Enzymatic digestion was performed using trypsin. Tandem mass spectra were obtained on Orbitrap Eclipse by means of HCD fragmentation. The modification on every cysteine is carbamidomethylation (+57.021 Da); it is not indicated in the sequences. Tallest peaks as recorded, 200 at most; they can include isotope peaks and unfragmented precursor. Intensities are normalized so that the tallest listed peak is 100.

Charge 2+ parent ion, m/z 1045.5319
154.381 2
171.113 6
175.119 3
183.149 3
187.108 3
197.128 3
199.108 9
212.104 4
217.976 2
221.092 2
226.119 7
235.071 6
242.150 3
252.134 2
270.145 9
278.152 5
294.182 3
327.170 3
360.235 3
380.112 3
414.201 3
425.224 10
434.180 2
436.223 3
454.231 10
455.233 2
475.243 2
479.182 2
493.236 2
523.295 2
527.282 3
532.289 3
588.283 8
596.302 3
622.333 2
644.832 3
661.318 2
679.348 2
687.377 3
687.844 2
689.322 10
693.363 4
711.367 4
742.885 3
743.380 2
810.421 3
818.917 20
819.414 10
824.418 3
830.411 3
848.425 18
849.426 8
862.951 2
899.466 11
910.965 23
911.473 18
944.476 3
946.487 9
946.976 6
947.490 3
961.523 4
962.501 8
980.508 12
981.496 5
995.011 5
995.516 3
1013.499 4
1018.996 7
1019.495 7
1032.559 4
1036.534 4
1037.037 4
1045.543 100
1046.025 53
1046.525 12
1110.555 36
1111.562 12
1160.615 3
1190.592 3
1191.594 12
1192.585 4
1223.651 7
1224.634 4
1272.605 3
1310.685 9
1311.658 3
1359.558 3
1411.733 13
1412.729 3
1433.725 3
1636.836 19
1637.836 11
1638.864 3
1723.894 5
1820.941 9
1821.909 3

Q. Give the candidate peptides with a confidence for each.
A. TPAPSPQTSLPNPITYFMK (0.99)

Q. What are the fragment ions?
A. y2 +MK 278.152 | y3 +F 425.224 | y4 +Y 588.283 | y5 +T 689.322 | y7 +PI 899.466 | y8 +N 1013.499 | y9 +P 1110.555 | y10 +L 1223.651 | y11 +S 1310.685 | y12 +T 1411.733 | y14 +PQ 1636.836 | y14^2+ 818.917 | y15 +S 1723.894 | y16 +P 1820.941 | y16^2+ 910.965 | y17^2+ +A 946.487 | y18^2+ +P 995.011 | b2 +TP 199.108 | b3 +A 270.145 | b5 +PS 454.231 | b7 +PQ 679.348 | b10 +TSL 980.508 | b12 +PN 1191.594 | y14-NH3^2+ 810.421 | b3-H2O 252.134 | b5-H2O 436.223 | b7-H2O 661.318 | b10-H2O 962.501 | a2 171.113 | a3 242.150 | parent-H2O^2+ 1036.534 | int PN 212.104 | int PQ 226.119 | int SPQT 414.201 | int PQTSL 527.282 | b5 isotope 455.233 | y14^2+ isotope 819.414 | y16^2+ isotope 911.473 | y18^2+ isotope 995.516 | parent-H2O^2+ isotope 1037.037 | y9 isotope 1111.562 | y12 isotope 1412.729 | y14 isotope 1637.836

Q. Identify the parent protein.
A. NADH dehydrogenase [ubiquinone] 1 beta subcomplex subunit 10 (Ndufb10, G3HBP7), residues 17 to 35.

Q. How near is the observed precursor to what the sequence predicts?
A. The m/z calculates to 1045.5350, so the error is -2.9 ppm.

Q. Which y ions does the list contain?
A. y2, y3, y4, y5, y7, y8, y9, y10, y11, y12, y14, y15, y16, y17 and y18.

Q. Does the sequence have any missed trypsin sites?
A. There are none.